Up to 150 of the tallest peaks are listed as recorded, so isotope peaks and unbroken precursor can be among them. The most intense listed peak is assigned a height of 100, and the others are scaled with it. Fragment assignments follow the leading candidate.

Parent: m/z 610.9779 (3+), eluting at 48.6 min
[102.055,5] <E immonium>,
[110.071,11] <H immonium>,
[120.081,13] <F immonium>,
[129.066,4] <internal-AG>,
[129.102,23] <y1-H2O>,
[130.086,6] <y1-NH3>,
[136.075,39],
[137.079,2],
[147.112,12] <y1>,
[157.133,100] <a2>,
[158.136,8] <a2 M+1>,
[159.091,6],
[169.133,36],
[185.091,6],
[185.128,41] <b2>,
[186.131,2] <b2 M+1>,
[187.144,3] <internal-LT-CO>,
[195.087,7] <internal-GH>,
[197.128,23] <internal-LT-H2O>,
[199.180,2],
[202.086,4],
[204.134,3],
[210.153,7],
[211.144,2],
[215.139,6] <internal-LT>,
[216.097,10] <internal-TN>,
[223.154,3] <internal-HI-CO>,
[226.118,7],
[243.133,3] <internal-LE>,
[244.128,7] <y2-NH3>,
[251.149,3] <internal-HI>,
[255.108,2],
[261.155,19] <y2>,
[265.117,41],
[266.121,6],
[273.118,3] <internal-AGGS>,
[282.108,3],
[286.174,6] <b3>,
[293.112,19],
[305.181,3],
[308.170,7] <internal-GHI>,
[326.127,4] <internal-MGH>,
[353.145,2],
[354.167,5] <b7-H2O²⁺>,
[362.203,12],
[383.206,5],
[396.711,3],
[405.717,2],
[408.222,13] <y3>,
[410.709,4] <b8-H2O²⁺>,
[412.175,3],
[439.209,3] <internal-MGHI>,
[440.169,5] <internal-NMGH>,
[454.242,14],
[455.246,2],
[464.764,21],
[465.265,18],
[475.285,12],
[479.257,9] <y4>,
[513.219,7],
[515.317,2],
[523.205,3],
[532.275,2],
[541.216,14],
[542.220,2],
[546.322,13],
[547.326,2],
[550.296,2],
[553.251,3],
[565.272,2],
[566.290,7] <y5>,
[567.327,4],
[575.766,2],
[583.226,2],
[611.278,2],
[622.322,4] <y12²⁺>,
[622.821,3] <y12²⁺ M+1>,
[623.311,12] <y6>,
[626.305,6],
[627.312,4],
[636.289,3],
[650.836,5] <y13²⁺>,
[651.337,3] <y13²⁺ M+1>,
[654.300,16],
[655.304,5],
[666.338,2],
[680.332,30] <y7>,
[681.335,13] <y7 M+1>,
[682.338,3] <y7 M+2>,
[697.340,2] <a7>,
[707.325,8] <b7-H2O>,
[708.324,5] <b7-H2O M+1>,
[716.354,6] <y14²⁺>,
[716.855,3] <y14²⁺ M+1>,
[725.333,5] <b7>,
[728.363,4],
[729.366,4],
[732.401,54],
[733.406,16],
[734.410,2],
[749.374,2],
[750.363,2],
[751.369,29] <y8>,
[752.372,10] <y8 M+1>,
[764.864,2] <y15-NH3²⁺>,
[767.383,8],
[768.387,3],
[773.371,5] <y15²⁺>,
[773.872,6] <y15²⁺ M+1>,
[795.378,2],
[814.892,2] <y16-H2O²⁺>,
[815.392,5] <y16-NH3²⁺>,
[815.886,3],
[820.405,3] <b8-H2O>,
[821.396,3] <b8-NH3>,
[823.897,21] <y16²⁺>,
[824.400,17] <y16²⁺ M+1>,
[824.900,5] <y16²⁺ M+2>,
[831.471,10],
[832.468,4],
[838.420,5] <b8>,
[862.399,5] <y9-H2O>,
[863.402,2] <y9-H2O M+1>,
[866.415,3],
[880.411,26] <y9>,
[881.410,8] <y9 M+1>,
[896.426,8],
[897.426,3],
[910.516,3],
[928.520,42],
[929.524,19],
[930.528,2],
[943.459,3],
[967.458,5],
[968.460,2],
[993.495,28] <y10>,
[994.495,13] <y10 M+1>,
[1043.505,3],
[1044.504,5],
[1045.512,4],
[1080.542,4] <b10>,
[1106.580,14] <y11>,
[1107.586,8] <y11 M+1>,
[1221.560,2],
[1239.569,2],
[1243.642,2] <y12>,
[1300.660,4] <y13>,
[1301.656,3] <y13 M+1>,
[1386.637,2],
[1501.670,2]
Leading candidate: ALTNMGHILEAGGSAFNK (confidence 0.99)
PTMs: none
Formula: C79H127N23O25S
Precursor mass error: +1.3 ppm
Bonds covered: 16 of 17
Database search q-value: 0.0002
Specificity: one end was not made by the enzyme

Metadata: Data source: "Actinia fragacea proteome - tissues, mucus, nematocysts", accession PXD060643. Taxon: Actinia fragacea. Conditions of this sample: extract: SDT buffer protein extract, trypsin digest. Proteins were cut into peptides with trypsin. The mass spectrometer used for acquisition was Q Exactive HF.